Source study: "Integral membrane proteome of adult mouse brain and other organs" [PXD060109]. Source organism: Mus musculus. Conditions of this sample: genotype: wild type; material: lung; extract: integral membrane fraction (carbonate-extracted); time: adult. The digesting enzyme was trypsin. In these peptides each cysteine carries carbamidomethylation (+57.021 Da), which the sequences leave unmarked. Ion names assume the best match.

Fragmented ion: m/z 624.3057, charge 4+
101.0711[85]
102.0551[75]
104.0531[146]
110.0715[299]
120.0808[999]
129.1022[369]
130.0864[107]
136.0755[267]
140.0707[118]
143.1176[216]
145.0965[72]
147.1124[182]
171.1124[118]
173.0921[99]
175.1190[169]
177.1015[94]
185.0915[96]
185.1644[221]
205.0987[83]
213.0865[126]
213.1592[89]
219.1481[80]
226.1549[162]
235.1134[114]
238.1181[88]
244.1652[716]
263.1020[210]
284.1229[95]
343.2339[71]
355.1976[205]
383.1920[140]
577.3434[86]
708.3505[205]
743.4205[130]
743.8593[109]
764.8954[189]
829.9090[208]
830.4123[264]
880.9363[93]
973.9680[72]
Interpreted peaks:
ion	m/z
y_1+ +K	147.1124
y_2+ +P	244.1652
y_3+ +V	343.2339
y_5+ +PH	577.3434
y_12++	708.3505
y_13++ +I	764.8954
y_14++ +M	830.4123
y_15++ +T	880.9363
y_17++ +DA	973.9680
y_1-H2O+	129.1022
y_1-NH3+	130.0864
y_2-H2O+	226.1549
b_2-H2O+	213.0865
b_3-H2O+	284.1229
b_4-H2O+	383.1920
a_1+	102.0551
int. AV-CO	143.1176
int. TA-CO	145.0965
int. AV	171.1124
int. TA	173.0921
int. FD	263.1020
M immonium	104.0531
H immonium	110.0715
F immonium	120.0808
Ranking:
1. ETAVFDATMICSGHHIFPHVPK - 90%
Modified residues: only the fixed ones
Elemental formula: C112H168N30O31S2
Mass error: +0.1 ppm
Intensity explained: 70%
Backbone bonds with an ion: 9 of 21
Organism: Mus musculus